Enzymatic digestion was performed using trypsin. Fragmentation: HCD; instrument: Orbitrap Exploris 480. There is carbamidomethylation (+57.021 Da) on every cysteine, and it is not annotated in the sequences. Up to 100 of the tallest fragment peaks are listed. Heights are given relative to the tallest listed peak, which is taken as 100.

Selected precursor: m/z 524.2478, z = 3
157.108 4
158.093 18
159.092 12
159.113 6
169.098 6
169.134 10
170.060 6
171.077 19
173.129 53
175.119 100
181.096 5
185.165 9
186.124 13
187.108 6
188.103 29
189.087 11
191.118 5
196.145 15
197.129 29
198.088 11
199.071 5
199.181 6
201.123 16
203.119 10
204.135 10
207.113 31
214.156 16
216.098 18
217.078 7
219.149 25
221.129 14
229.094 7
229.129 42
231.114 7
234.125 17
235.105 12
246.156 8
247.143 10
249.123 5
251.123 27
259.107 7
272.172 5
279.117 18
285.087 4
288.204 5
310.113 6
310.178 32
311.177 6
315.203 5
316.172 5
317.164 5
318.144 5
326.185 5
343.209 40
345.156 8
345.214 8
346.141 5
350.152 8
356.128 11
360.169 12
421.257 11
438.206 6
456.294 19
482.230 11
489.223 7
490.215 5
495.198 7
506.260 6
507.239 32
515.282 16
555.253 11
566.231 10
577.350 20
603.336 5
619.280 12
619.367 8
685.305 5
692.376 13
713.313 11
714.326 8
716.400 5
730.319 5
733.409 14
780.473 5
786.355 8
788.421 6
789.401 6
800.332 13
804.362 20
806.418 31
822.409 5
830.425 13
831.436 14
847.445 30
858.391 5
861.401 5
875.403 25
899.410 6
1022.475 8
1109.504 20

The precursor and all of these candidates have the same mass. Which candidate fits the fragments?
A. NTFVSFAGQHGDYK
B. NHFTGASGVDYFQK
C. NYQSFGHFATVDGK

Option A: NTFVSFAGQHGDYK. A count of matched b and y ions gives 10 for A, 0 for B and 1 for C.

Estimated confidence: confident
Annotation: 310.178 y2+ | 188.103 a2+ | 875.403 y8+ | 1109.504 y10+ | 804.362 y7+ | 216.098 b2+ | 619.280 y5+ | 482.230 y4+ | 198.088 b2-H2O+ | 555.253 y10++ | 1022.475 y9+ | 786.355 y7-H2O+ | 345.156 b3-H2O+ | 438.206 y8++ | 346.141 b3-NH3+ | 199.071 b2-NH3+ | 730.319 y6-NH3+